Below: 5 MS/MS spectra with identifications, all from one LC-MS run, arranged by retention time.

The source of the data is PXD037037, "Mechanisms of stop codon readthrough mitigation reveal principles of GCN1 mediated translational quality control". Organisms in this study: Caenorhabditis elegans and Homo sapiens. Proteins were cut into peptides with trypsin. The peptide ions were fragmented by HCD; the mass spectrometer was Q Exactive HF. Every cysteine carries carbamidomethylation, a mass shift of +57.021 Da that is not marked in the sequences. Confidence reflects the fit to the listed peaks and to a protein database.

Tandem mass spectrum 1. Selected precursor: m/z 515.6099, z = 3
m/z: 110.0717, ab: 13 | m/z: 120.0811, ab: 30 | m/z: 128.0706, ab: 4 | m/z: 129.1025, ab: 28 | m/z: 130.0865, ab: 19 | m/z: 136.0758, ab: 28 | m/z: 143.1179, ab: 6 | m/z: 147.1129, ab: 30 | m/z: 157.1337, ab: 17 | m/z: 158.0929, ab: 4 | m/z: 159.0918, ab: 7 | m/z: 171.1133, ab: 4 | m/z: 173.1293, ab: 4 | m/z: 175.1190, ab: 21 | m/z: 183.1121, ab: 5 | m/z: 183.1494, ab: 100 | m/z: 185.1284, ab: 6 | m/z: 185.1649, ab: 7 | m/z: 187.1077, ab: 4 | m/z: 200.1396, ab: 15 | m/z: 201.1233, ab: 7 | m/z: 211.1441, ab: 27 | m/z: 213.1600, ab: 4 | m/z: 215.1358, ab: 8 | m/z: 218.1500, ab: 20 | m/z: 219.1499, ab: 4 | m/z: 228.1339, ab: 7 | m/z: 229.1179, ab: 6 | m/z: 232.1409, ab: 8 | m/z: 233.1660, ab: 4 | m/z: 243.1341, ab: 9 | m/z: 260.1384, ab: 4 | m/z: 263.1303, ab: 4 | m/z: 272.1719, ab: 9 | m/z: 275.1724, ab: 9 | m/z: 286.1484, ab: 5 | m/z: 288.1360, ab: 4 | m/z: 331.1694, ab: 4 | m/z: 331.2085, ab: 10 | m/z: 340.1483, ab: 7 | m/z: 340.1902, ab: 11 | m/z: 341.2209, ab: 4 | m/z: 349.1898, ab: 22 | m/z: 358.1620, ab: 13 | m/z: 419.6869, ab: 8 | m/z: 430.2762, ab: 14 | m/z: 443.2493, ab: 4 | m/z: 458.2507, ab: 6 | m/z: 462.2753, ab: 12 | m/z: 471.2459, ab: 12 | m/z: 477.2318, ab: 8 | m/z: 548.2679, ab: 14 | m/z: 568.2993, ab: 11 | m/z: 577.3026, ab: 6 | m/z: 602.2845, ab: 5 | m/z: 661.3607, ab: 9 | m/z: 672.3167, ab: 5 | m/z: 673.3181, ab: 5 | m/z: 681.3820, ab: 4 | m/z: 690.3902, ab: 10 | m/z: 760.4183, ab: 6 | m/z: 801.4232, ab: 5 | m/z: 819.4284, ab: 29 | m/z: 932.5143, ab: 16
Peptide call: NLICNGLVLASDGAK
Chance of being right: 0.99
Share of listed intensity explained: 24%
Order not shown by the fragments: N1-L2, C4-G6, S11-D12
What each peak is:
m/z: 110.0717, ab: 13, id: ? | m/z: 120.0811, ab: 30, id: ? | m/z: 128.0706, ab: 4, id: ? | m/z: 129.1025, ab: 28, id: y1-H2O+ | m/z: 130.0865, ab: 19, id: y1-NH3+ | m/z: 136.0758, ab: 28, id: ? | m/z: 143.1179, ab: 6, id: ? | m/z: 147.1129, ab: 30, id: y1+ | m/z: 157.1337, ab: 17, id: ? | m/z: 158.0929, ab: 4, id: ? | m/z: 159.0918, ab: 7, id: ? | m/z: 171.1133, ab: 4, id: ? | m/z: 173.1293, ab: 4, id: ? | m/z: 175.1190, ab: 21, id: ? | m/z: 183.1121, ab: 5, id: ? | m/z: 183.1494, ab: 100, id: ? | m/z: 185.1284, ab: 6, id: ? | m/z: 185.1649, ab: 7, id: ? | m/z: 187.1077, ab: 4, id: ? | m/z: 200.1396, ab: 15, id: a2+ | m/z: 201.1233, ab: 7, id: y2-NH3+ | m/z: 211.1441, ab: 27, id: ? | m/z: 213.1600, ab: 4, id: ? | m/z: 215.1358, ab: 8, id: ? | m/z: 218.1500, ab: 20, id: y2+ | m/z: 219.1499, ab: 4, id: ? | m/z: 228.1339, ab: 7, id: b2+ | m/z: 229.1179, ab: 6, id: ? | m/z: 232.1409, ab: 8, id: ? | m/z: 233.1660, ab: 4, id: ? | m/z: 243.1341, ab: 9, id: ? | m/z: 260.1384, ab: 4, id: ? | m/z: 263.1303, ab: 4, id: ? | m/z: 272.1719, ab: 9, id: ? | m/z: 275.1724, ab: 9, id: y3+ | m/z: 286.1484, ab: 5, id: ? | m/z: 288.1360, ab: 4, id: ? | m/z: 331.1694, ab: 4, id: ? | m/z: 331.2085, ab: 10, id: ? | m/z: 340.1483, ab: 7, id: ? | m/z: 340.1902, ab: 11, id: ? | m/z: 341.2209, ab: 4, id: b3+ | m/z: 349.1898, ab: 22, id: ? | m/z: 358.1620, ab: 13, id: ? | m/z: 419.6869, ab: 8, id: ? | m/z: 430.2762, ab: 14, id: ? | m/z: 443.2493, ab: 4, id: ? | m/z: 458.2507, ab: 6, id: ? | m/z: 462.2753, ab: 12, id: ? | m/z: 471.2459, ab: 12, id: ? | m/z: 477.2318, ab: 8, id: y5+ | m/z: 548.2679, ab: 14, id: y6+ | m/z: 568.2993, ab: 11, id: ? | m/z: 577.3026, ab: 6, id: ? | m/z: 602.2845, ab: 5, id: ? | m/z: 661.3607, ab: 9, id: y7+ | m/z: 672.3167, ab: 5, id: b6+ | m/z: 673.3181, ab: 5, id: ? | m/z: 681.3820, ab: 4, id: ? | m/z: 690.3902, ab: 10, id: ? | m/z: 760.4183, ab: 6, id: y8+ | m/z: 801.4232, ab: 5, id: ? | m/z: 819.4284, ab: 29, id: ? | m/z: 932.5143, ab: 16, id: ?

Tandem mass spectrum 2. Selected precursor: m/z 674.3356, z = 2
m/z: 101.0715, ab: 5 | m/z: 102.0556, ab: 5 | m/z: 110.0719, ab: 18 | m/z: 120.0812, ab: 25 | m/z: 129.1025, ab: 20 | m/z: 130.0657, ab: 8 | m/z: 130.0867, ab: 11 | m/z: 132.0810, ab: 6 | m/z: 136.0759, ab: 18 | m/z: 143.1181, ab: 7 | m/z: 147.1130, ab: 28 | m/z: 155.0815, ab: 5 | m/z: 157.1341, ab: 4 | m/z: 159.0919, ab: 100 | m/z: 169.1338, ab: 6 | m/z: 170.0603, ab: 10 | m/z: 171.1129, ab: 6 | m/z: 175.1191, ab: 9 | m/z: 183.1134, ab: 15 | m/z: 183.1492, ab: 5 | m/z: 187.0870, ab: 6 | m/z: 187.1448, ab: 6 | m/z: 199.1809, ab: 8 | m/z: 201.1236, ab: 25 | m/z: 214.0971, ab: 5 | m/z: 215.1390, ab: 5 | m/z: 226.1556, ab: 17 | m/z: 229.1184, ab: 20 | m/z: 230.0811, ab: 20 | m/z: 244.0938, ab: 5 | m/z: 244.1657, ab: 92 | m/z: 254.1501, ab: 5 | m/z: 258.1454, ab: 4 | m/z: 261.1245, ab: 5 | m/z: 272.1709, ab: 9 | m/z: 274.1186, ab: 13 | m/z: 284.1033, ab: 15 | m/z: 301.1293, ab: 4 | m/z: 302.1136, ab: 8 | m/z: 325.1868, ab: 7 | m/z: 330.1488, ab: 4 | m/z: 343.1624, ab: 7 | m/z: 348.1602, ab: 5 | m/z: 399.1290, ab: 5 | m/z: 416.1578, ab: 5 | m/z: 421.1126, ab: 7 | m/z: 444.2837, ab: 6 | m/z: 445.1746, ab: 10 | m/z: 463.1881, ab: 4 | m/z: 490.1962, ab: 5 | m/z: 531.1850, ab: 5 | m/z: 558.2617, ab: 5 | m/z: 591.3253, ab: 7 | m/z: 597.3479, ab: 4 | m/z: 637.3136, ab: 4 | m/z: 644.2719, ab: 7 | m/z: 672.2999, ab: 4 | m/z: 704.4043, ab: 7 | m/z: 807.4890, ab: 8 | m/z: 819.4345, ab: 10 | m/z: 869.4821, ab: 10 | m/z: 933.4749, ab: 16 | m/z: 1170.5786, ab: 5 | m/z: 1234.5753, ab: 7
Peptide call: IDWNDLM[Oxidation]SIPK
Chance of being right: 0.99
Share of listed intensity explained: 60%
Order not shown by the fragments: S8-I9
What each peak is:
m/z: 101.0715, ab: 5, id: ? | m/z: 102.0556, ab: 5, id: ? | m/z: 110.0719, ab: 18, id: ? | m/z: 120.0812, ab: 25, id: ? | m/z: 129.1025, ab: 20, id: y1-H2O+ | m/z: 130.0657, ab: 8, id: ? | m/z: 130.0867, ab: 11, id: y1-NH3+ | m/z: 132.0810, ab: 6, id: ? | m/z: 136.0759, ab: 18, id: ? | m/z: 143.1181, ab: 7, id: ? | m/z: 147.1130, ab: 28, id: y1+ | m/z: 155.0815, ab: 5, id: ? | m/z: 157.1341, ab: 4, id: ? | m/z: 159.0919, ab: 100, id: immonium W | m/z: 169.1338, ab: 6, id: ? | m/z: 170.0603, ab: 10, id: ? | m/z: 171.1129, ab: 6, id: ? | m/z: 175.1191, ab: 9, id: ? | m/z: 183.1134, ab: 15, id: ? | m/z: 183.1492, ab: 5, id: ? | m/z: 187.0870, ab: 6, id: ? | m/z: 187.1448, ab: 6, id: ? | m/z: 199.1809, ab: 8, id: ? | m/z: 201.1236, ab: 25, id: a2+ | m/z: 214.0971, ab: 5, id: ? | m/z: 215.1390, ab: 5, id: ? | m/z: 226.1556, ab: 17, id: y2-H2O+ | m/z: 229.1184, ab: 20, id: b2+ | m/z: 230.0811, ab: 20, id: ? | m/z: 244.0938, ab: 5, id: ? | m/z: 244.1657, ab: 92, id: y2+ | m/z: 254.1501, ab: 5, id: ? | m/z: 258.1454, ab: 4, id: ? | m/z: 261.1245, ab: 5, id: ? | m/z: 272.1709, ab: 9, id: ? | m/z: 274.1186, ab: 13, id: internal-DW-CO | m/z: 284.1033, ab: 15, id: ? | m/z: 301.1293, ab: 4, id: internal-WN | m/z: 302.1136, ab: 8, id: internal-DW | m/z: 325.1868, ab: 7, id: ? | m/z: 330.1488, ab: 4, id: internal-LM[Oxidation]S-H2O | m/z: 343.1624, ab: 7, id: internal-NDL | m/z: 348.1602, ab: 5, id: internal-LM[Oxidation]S | m/z: 399.1290, ab: 5, id: ? | m/z: 416.1578, ab: 5, id: internal-DWN | m/z: 421.1126, ab: 7, id: ? | m/z: 444.2837, ab: 6, id: y4+ | m/z: 445.1746, ab: 10, id: ? | m/z: 463.1881, ab: 4, id: internal-DLM[Oxidation]S | m/z: 490.1962, ab: 5, id: internal-NDLM[Oxidation] | m/z: 531.1850, ab: 5, id: internal-DWND | m/z: 558.2617, ab: 5, id: ? | m/z: 591.3253, ab: 7, id: y5+ | m/z: 597.3479, ab: 4, id: ? | m/z: 637.3136, ab: 4, id: ? | m/z: 644.2719, ab: 7, id: b5+ | m/z: 672.2999, ab: 4, id: ? | m/z: 704.4043, ab: 7, id: y6+ | m/z: 807.4890, ab: 8, id: ? | m/z: 819.4345, ab: 10, id: y7+ | m/z: 869.4821, ab: 10, id: y8-CH4SO+ | m/z: 933.4749, ab: 16, id: y8+ | m/z: 1170.5786, ab: 5, id: y10-CH4SO+ | m/z: 1234.5753, ab: 7, id: y10+

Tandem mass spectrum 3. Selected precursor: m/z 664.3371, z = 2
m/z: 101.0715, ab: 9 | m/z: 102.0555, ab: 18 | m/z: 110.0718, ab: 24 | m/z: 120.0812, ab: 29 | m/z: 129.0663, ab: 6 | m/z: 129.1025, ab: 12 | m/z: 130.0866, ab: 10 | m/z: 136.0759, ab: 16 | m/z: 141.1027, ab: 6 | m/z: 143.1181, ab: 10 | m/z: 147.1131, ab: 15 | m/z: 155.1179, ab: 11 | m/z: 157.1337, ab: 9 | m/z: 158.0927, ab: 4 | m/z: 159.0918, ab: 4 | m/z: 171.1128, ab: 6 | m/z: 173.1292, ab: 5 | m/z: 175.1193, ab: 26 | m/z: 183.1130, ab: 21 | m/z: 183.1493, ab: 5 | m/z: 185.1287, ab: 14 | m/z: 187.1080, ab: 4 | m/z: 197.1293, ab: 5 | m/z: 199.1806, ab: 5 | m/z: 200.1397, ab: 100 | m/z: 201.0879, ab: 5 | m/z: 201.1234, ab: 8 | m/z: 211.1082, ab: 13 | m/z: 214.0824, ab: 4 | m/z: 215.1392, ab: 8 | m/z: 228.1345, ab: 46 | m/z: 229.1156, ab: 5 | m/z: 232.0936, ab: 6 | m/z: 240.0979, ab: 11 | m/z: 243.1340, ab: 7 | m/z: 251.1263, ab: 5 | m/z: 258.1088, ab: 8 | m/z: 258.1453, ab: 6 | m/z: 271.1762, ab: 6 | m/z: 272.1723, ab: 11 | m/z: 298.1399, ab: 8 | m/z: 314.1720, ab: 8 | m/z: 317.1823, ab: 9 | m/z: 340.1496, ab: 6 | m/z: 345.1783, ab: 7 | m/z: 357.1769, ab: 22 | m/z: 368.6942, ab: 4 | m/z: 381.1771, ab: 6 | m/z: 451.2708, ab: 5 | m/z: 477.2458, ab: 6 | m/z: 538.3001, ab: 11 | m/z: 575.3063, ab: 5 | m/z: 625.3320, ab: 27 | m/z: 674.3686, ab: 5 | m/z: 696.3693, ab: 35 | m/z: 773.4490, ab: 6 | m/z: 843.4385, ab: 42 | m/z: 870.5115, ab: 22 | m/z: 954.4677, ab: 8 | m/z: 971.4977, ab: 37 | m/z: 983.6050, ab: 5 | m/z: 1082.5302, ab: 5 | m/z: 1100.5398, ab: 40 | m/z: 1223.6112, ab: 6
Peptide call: NLEQFASSYLR
Chance of being right: 0.99
Share of listed intensity explained: 63%
Order not shown by the fragments: N1-L2, Y9-L10
What each peak is:
m/z: 101.0715, ab: 9, id: immonium Q | m/z: 102.0555, ab: 18, id: immonium E | m/z: 110.0718, ab: 24, id: ? | m/z: 120.0812, ab: 29, id: immonium F | m/z: 129.0663, ab: 6, id: ? | m/z: 129.1025, ab: 12, id: ? | m/z: 130.0866, ab: 10, id: ? | m/z: 136.0759, ab: 16, id: immonium Y | m/z: 141.1027, ab: 6, id: ? | m/z: 143.1181, ab: 10, id: ? | m/z: 147.1131, ab: 15, id: ? | m/z: 155.1179, ab: 11, id: ? | m/z: 157.1337, ab: 9, id: ? | m/z: 158.0927, ab: 4, id: y1-NH3+ | m/z: 159.0918, ab: 4, id: ? | m/z: 171.1128, ab: 6, id: ? | m/z: 173.1292, ab: 5, id: ? | m/z: 175.1193, ab: 26, id: y1+ | m/z: 183.1130, ab: 21, id: ? | m/z: 183.1493, ab: 5, id: ? | m/z: 185.1287, ab: 14, id: ? | m/z: 187.1080, ab: 4, id: ? | m/z: 197.1293, ab: 5, id: ? | m/z: 199.1806, ab: 5, id: ? | m/z: 200.1397, ab: 100, id: a2+ | m/z: 201.0879, ab: 5, id: ? | m/z: 201.1234, ab: 8, id: ? | m/z: 211.1082, ab: 13, id: b2-NH3+ | m/z: 214.0824, ab: 4, id: ? | m/z: 215.1392, ab: 8, id: internal-LE-CO | m/z: 228.1345, ab: 46, id: b2+ | m/z: 229.1156, ab: 5, id: ? | m/z: 232.0936, ab: 6, id: ? | m/z: 240.0979, ab: 11, id: internal-EQ-H2O | m/z: 243.1340, ab: 7, id: internal-LE | m/z: 251.1263, ab: 5, id: ? | m/z: 258.1088, ab: 8, id: internal-EQ | m/z: 258.1453, ab: 6, id: ? | m/z: 271.1762, ab: 6, id: y2-NH3+ | m/z: 272.1723, ab: 11, id: ? | m/z: 298.1399, ab: 8, id: ? | m/z: 314.1720, ab: 8, id: ? | m/z: 317.1823, ab: 9, id: ? | m/z: 340.1496, ab: 6, id: b3-NH3+ | m/z: 345.1783, ab: 7, id: ? | m/z: 357.1769, ab: 22, id: b3+ | m/z: 368.6942, ab: 4, id: ? | m/z: 381.1771, ab: 6, id: ? | m/z: 451.2708, ab: 5, id: y3+ | m/z: 477.2458, ab: 6, id: y8-H2O++ | m/z: 538.3001, ab: 11, id: y4+ | m/z: 575.3063, ab: 5, id: ? | m/z: 625.3320, ab: 27, id: y5+ | m/z: 674.3686, ab: 5, id: ? | m/z: 696.3693, ab: 35, id: y6+ | m/z: 773.4490, ab: 6, id: ? | m/z: 843.4385, ab: 42, id: y7+ | m/z: 870.5115, ab: 22, id: ? | m/z: 954.4677, ab: 8, id: y8-NH3+ | m/z: 971.4977, ab: 37, id: y8+ | m/z: 983.6050, ab: 5, id: ? | m/z: 1082.5302, ab: 5, id: y9-H2O+ | m/z: 1100.5398, ab: 40, id: y9+ | m/z: 1223.6112, ab: 6, id: ?

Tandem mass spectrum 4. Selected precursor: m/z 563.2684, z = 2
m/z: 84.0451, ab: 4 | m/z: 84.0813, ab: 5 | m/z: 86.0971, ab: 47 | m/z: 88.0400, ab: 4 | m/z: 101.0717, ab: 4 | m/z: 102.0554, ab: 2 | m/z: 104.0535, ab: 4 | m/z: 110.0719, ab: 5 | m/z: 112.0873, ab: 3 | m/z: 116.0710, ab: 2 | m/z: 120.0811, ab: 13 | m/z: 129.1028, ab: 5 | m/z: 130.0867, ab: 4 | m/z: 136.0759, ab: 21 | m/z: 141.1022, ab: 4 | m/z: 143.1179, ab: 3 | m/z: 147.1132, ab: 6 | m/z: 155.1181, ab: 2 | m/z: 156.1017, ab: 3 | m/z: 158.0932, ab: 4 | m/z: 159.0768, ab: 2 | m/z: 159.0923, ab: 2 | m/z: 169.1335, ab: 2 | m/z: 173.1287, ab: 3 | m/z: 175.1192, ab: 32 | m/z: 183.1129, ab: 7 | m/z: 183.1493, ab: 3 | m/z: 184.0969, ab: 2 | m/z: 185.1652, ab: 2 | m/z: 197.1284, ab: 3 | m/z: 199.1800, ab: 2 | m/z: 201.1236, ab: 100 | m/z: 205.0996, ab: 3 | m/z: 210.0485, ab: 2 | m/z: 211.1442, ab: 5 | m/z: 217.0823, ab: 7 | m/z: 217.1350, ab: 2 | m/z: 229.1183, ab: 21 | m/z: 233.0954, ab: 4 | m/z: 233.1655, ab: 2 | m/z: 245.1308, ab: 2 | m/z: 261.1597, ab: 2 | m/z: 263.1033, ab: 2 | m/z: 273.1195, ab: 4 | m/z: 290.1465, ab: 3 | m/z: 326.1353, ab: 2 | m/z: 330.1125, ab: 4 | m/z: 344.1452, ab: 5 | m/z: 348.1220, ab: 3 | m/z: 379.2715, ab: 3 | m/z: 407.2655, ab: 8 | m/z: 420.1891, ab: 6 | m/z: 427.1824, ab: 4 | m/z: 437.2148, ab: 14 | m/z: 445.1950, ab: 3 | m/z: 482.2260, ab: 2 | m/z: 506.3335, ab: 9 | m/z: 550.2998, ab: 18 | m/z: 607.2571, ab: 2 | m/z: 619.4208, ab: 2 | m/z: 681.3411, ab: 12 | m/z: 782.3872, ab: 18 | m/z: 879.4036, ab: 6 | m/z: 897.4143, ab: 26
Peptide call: DLDTMIFDR
Chance of being right: 0.99
Share of listed intensity explained: 74%
Order not shown by the fragments: D1-L2
What each peak is:
m/z: 84.0451, ab: 4, id: ? | m/z: 84.0813, ab: 5, id: ? | m/z: 86.0971, ab: 47, id: immonium L/I | m/z: 88.0400, ab: 4, id: a1+ | m/z: 101.0717, ab: 4, id: ? | m/z: 102.0554, ab: 2, id: ? | m/z: 104.0535, ab: 4, id: immonium M | m/z: 110.0719, ab: 5, id: ? | m/z: 112.0873, ab: 3, id: immonium R-NH3 | m/z: 116.0710, ab: 2, id: ? | m/z: 120.0811, ab: 13, id: immonium F | m/z: 129.1028, ab: 5, id: ? | m/z: 130.0867, ab: 4, id: ? | m/z: 136.0759, ab: 21, id: ? | m/z: 141.1022, ab: 4, id: ? | m/z: 143.1179, ab: 3, id: ? | m/z: 147.1132, ab: 6, id: ? | m/z: 155.1181, ab: 2, id: ? | m/z: 156.1017, ab: 3, id: ? | m/z: 158.0932, ab: 4, id: y1-NH3+ | m/z: 159.0768, ab: 2, id: ? | m/z: 159.0923, ab: 2, id: ? | m/z: 169.1335, ab: 2, id: ? | m/z: 173.1287, ab: 3, id: ? | m/z: 175.1192, ab: 32, id: y1+ | m/z: 183.1129, ab: 7, id: ? | m/z: 183.1493, ab: 3, id: ? | m/z: 184.0969, ab: 2, id: ? | m/z: 185.1652, ab: 2, id: ? | m/z: 197.1284, ab: 3, id: ? | m/z: 199.1800, ab: 2, id: ? | m/z: 201.1236, ab: 100, id: a2+ | m/z: 205.0996, ab: 3, id: internal-TM-CO | m/z: 210.0485, ab: 2, id: ? | m/z: 211.1442, ab: 5, id: ? | m/z: 217.0823, ab: 7, id: internal-DT | m/z: 217.1350, ab: 2, id: internal-MI-CO | m/z: 229.1183, ab: 21, id: b2+ | m/z: 233.0954, ab: 4, id: internal-TM | m/z: 233.1655, ab: 2, id: internal-IF-CO | m/z: 245.1308, ab: 2, id: internal-MI | m/z: 261.1597, ab: 2, id: internal-IF | m/z: 263.1033, ab: 2, id: internal-FD | m/z: 273.1195, ab: 4, id: y2-NH3+ | m/z: 290.1465, ab: 3, id: y2+ | m/z: 326.1353, ab: 2, id: b3-H2O+ | m/z: 330.1125, ab: 4, id: internal-DTM-H2O | m/z: 344.1452, ab: 5, id: b3+ | m/z: 348.1220, ab: 3, id: internal-DTM | m/z: 379.2715, ab: 3, id: ? | m/z: 407.2655, ab: 8, id: ? | m/z: 420.1891, ab: 6, id: y3-NH3+ | m/z: 427.1824, ab: 4, id: b4-H2O+ | m/z: 437.2148, ab: 14, id: y3+ | m/z: 445.1950, ab: 3, id: b4+ | m/z: 482.2260, ab: 2, id: ? | m/z: 506.3335, ab: 9, id: ? | m/z: 550.2998, ab: 18, id: y4+ | m/z: 607.2571, ab: 2, id: ? | m/z: 619.4208, ab: 2, id: ? | m/z: 681.3411, ab: 12, id: y5+ | m/z: 782.3872, ab: 18, id: y6+ | m/z: 879.4036, ab: 6, id: y7-H2O+ | m/z: 897.4143, ab: 26, id: y7+

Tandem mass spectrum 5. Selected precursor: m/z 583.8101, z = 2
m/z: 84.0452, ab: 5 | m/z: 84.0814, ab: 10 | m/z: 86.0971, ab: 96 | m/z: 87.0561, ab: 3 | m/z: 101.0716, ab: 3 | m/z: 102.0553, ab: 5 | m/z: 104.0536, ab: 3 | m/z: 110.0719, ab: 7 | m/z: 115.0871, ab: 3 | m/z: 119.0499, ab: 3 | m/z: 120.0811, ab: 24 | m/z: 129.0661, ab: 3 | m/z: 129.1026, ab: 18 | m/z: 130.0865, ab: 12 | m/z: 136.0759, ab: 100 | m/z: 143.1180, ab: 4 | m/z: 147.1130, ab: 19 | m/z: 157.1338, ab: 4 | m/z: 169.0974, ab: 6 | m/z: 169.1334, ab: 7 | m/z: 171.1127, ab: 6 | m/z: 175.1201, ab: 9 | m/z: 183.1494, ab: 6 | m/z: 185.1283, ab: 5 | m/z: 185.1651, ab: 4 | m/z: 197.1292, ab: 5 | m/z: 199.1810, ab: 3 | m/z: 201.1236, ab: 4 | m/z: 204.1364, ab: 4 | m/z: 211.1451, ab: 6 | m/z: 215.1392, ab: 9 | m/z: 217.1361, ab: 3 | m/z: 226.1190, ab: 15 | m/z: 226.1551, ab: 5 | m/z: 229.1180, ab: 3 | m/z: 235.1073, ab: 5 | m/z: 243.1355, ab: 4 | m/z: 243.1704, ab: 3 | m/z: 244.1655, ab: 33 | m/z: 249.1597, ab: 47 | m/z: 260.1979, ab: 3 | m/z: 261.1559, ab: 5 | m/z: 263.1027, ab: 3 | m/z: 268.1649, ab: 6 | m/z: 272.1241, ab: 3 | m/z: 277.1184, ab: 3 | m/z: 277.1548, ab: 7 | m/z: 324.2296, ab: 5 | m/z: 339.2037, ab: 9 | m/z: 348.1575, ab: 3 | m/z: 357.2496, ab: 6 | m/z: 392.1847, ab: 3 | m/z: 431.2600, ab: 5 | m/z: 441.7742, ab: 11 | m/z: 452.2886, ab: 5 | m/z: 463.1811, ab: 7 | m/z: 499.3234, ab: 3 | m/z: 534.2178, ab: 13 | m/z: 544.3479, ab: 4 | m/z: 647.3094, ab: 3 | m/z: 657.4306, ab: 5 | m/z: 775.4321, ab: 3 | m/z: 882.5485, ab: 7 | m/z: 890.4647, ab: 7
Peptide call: YLDFEAALPK
Chance of being right: 0.99
Share of listed intensity explained: 71%
Order not shown by the fragments: Y1-L2, F4-E5
What each peak is:
m/z: 84.0452, ab: 5, id: immonium E-H2O | m/z: 84.0814, ab: 10, id: immonium K-NH3 | m/z: 86.0971, ab: 96, id: immonium L/I | m/z: 87.0561, ab: 3, id: ? | m/z: 101.0716, ab: 3, id: ? | m/z: 102.0553, ab: 5, id: immonium E | m/z: 104.0536, ab: 3, id: ? | m/z: 110.0719, ab: 7, id: ? | m/z: 115.0871, ab: 3, id: ? | m/z: 119.0499, ab: 3, id: ? | m/z: 120.0811, ab: 24, id: immonium F | m/z: 129.0661, ab: 3, id: ? | m/z: 129.1026, ab: 18, id: y1-H2O+ | m/z: 130.0865, ab: 12, id: y1-NH3+ | m/z: 136.0759, ab: 100, id: immonium Y | m/z: 143.1180, ab: 4, id: ? | m/z: 147.1130, ab: 19, id: y1+ | m/z: 157.1338, ab: 4, id: internal-AL-CO | m/z: 169.0974, ab: 6, id: ? | m/z: 169.1334, ab: 7, id: ? | m/z: 171.1127, ab: 6, id: ? | m/z: 175.1201, ab: 9, id: ? | m/z: 183.1494, ab: 6, id: internal-LP-CO | m/z: 185.1283, ab: 5, id: internal-AL | m/z: 185.1651, ab: 4, id: ? | m/z: 197.1292, ab: 5, id: ? | m/z: 199.1810, ab: 3, id: ? | m/z: 201.1236, ab: 4, id: internal-LD-CO | m/z: 204.1364, ab: 4, id: ? | m/z: 211.1451, ab: 6, id: internal-LP | m/z: 215.1392, ab: 9, id: ? | m/z: 217.1361, ab: 3, id: ? | m/z: 226.1190, ab: 15, id: ? | m/z: 226.1551, ab: 5, id: y2-H2O+ | m/z: 229.1180, ab: 3, id: internal-LD | m/z: 235.1073, ab: 5, id: internal-DF-CO | m/z: 243.1355, ab: 4, id: ? | m/z: 243.1704, ab: 3, id: ? | m/z: 244.1655, ab: 33, id: y2+ | m/z: 249.1597, ab: 47, id: a2+ | m/z: 260.1979, ab: 3, id: ? | m/z: 261.1559, ab: 5, id: ? | m/z: 263.1027, ab: 3, id: internal-DF | m/z: 268.1649, ab: 6, id: ? | m/z: 272.1241, ab: 3, id: internal-EAA | m/z: 277.1184, ab: 3, id: internal-FE | m/z: 277.1548, ab: 7, id: b2+ | m/z: 324.2296, ab: 5, id: ? | m/z: 339.2037, ab: 9, id: ? | m/z: 348.1575, ab: 3, id: internal-FEA | m/z: 357.2496, ab: 6, id: y3+ | m/z: 392.1847, ab: 3, id: b3+ | m/z: 431.2600, ab: 5, id: ? | m/z: 441.7742, ab: 11, id: ? | m/z: 452.2886, ab: 5, id: ? | m/z: 463.1811, ab: 7, id: internal-DFEA | m/z: 499.3234, ab: 3, id: y5+ | m/z: 534.2178, ab: 13, id: ? | m/z: 544.3479, ab: 4, id: ? | m/z: 647.3094, ab: 3, id: ? | m/z: 657.4306, ab: 5, id: ? | m/z: 775.4321, ab: 3, id: y7+ | m/z: 882.5485, ab: 7, id: ? | m/z: 890.4647, ab: 7, id: y8+